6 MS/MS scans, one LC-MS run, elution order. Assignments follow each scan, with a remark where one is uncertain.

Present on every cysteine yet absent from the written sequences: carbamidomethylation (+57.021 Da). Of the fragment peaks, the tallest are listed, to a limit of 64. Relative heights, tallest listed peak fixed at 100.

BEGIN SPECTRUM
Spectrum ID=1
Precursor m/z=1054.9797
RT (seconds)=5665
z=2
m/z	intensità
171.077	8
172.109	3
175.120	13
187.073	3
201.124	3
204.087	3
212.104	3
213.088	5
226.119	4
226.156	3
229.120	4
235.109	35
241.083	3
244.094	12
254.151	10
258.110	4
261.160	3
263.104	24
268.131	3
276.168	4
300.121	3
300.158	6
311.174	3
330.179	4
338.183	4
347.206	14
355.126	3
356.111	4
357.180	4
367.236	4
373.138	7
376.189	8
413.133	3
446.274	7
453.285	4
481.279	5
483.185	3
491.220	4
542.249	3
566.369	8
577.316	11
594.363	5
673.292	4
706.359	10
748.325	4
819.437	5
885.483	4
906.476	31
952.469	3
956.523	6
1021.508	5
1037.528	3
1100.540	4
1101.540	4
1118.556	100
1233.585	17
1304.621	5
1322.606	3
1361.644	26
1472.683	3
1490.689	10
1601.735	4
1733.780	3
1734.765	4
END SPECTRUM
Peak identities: y1 (175.120), y2 (276.168), y3 (347.206), y4 (446.274), y5 (577.316), y6 (706.359), y7 (819.437), y8 (906.476), y9 (1021.508), y10 (1118.556), y11 (1233.585), y12 (1304.621), y13 (1361.644), y14 (1490.689), y16 (1733.780), b2 (263.104), b3 (376.189), b4 (491.220), b6 (748.325), y3-NH3 (330.179), y10-H2O (1100.540), y10-NH3 (1101.540), y14-H2O (1472.683), a2 (235.109), int. EG (187.073), int. SI (201.124), int. DP (213.088), int. LN[Deamidated] (229.120), int. N[Deamidated]Q (244.094), int. QE (258.110), int. FL (261.160), int. PDS (300.121), int. N[Deamidated]QE-H2O (355.126), int. LN[Deamidated]Q (357.180), int. N[Deamidated]QE (373.138), int. PDSIE (542.249), int. PDSIEM (673.292)
Best match: DFLN[Deamidated]QEGADPDSIEMVATR
Confidence: very strong
Alternative assignments: nothing close
PTMs: deamidation on N4; Calculated mass: 2107.9368 Da; Error: +3.8 ppm; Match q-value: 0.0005; Protein: Laminin subunit beta-2 (LAMB2, P55268)

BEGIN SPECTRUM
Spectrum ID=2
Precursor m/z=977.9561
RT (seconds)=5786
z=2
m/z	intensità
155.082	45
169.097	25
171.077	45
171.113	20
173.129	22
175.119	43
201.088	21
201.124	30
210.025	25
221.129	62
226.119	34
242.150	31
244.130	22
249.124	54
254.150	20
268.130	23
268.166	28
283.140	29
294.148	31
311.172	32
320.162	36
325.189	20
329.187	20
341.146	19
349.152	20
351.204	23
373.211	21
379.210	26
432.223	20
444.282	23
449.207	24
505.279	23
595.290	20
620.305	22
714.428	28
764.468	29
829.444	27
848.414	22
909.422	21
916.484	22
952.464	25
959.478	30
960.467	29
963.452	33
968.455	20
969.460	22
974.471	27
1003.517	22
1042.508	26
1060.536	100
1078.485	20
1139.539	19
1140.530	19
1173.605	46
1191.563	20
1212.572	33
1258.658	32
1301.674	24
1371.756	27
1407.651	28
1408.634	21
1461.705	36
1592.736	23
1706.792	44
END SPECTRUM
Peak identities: y4 (505.279), y5 (620.305), y7 (848.414), y8 (963.452), y9 (1078.485), y10 (1191.563), y12 (1407.651), y15 (1706.792), b2 (249.124), b3 (320.162), b4 (449.207), b9-H2O (974.471), a2 (221.129), prec-NH3++ (969.460)
Best match: TFAEVTDLDN[Deamidated]EVN[Deamidated]NMLK
Confidence: strong
Alternative assignments: TFAEVTDLDN[Deamidated]EVNN[Deamidated]MLK (very weak)
Localization is not certain.
PTMs: deamidation on N10 and deamidation on N13; Calculated mass: 1953.8877 Da; Error: +5.1 ppm; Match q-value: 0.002; Protein: Laminin subunit gamma-1 (LAMC1, P11047)

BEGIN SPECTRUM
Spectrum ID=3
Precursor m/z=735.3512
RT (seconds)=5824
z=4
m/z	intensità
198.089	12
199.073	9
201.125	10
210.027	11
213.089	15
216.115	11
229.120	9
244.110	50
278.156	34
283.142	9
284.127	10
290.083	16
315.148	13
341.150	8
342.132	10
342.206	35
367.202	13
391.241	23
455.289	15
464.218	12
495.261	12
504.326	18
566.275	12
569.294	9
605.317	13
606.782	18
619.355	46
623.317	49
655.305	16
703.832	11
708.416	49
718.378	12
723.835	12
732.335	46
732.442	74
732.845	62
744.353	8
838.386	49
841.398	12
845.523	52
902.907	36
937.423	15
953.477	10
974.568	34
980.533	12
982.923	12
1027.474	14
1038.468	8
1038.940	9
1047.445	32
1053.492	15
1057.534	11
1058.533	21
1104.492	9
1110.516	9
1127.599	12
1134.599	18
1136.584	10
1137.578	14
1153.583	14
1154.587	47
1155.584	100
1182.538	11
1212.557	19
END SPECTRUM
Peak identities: y2 (278.156), y3 (391.241), y4 (504.326), y5 (619.355), y6 (732.442), y7 (845.523), y8 (974.568), y9 (1134.599), b3 (284.127), b4 (341.150), b11 (1027.474), b13 (1212.557), b13++ (606.782), b14++ (655.305), b15++ (703.832), b18++ (838.386), b19++ (902.907), b20++ (982.923), b21++ (1047.445), y10-H2O++ (623.317), b16-NH3++ (723.835), b21-NH3++ (1038.940), int. LD-CO (201.125), int. PD (213.089), int. LD (229.120), int. GPQ (283.142), int. EC (290.083), int. PDE (342.132), int. ILD (342.206), int. ILDI (455.289), int. PPGPD (464.218)
Best match: GPEGPQGPP[Oxidation]GHQGPPGPDECEILDIIMK
Confidence: moderate
Alternative assignments: nothing close

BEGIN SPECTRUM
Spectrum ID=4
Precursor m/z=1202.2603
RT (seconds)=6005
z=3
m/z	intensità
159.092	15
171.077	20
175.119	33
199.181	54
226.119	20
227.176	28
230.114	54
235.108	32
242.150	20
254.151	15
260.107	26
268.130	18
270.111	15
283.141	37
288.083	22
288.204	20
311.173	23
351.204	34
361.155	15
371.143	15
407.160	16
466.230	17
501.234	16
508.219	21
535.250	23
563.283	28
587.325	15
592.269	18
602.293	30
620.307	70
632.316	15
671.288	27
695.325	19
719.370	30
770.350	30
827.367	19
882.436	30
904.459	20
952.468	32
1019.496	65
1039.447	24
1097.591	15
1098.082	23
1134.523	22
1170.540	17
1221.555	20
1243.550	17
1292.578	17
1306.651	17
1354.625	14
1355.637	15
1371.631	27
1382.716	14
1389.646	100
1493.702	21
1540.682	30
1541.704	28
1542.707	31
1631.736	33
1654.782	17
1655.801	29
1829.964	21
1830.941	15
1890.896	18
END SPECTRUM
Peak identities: y3 (351.204), y4 (466.230), y5 (563.283), y6 (620.307), y7 (719.370), y8 (882.436), y9 (1019.496), y10 (1134.523), y11 (1221.555), y13 (1389.646), y13++ (695.325), b2 (227.176), b5 (587.325), y13-H2O (1371.631), a2 (199.181), int. VGP (254.151), int. GPN[Deamidated] (270.111), int. TQM (361.155), int. PASDH (508.219)
Best match: LITQMQLSLAESEASLGN[Deamidated]TNIPASDHYVGPN[Deamidated]GFK
Confidence: very weak
Alternative assignments: LITQMQLSLAESEASLGNTN[Deamidated]IPASDHYVGPN[Deamidated]GFK (very weak); LITQMQ[Deamidated]LSLAESEASLGNTNIPASDHYVGPN[Deamidated]GFK (very weak); LITQMQLSLAESEASLGNTNIPASDHYVGPN[Deamidated]GFK as its M+1 isotope (very weak)

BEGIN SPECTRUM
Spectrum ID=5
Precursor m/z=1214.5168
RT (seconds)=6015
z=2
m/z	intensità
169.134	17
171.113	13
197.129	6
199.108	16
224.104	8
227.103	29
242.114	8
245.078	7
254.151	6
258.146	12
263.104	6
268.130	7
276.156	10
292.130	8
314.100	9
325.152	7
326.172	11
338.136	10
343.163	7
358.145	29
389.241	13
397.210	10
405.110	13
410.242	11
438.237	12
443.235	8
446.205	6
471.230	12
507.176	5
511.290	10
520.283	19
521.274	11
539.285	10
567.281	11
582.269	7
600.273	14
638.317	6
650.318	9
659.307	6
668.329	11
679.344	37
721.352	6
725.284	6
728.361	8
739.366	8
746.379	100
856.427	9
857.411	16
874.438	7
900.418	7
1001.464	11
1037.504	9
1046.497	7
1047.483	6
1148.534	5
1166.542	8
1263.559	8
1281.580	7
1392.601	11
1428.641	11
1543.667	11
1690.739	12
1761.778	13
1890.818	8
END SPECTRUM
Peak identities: y6 (679.344), y9 (1046.497), b2 (245.078), b3 (405.110)
Best match: N[Deamidated]ECLWTDM[Oxidation]LSN[Deamidated]FGYPGYQSK
Confidence: weak
Alternative assignments: N[Deamidated]ECLWTDM[Oxidation]LSNFGYPGYQSK as its M+1 isotope (very weak); N[Deamidated]ECLW[Oxidation]TDMLSN[Deamidated]FGYPGYQSK (very weak)

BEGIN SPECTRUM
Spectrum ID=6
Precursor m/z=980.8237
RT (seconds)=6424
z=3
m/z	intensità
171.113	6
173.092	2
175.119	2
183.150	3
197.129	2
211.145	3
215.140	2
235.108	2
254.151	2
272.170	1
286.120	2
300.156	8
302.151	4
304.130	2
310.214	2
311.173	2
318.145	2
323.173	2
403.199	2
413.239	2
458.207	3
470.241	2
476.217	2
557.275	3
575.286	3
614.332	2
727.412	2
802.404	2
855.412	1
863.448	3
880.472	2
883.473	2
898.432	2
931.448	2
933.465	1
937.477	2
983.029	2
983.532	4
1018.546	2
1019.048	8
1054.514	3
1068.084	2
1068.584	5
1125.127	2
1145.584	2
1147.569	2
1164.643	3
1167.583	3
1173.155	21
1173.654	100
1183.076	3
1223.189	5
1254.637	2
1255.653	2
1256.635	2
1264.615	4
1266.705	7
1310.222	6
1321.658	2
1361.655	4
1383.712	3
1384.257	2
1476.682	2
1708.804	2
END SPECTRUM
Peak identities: nothing assigned
Best match: not identified

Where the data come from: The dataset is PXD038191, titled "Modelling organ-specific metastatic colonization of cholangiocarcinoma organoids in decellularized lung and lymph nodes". This one is from Homo sapiens. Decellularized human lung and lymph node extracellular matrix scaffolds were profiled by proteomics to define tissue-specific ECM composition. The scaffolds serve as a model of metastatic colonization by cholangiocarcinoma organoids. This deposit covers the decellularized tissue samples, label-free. Conditions of this sample: material: decellularized lung tissue. Peptides were produced with trypsin as the protease. Tandem mass spectra were obtained on Orbitrap Fusion Lumos by means of HCD fragmentation.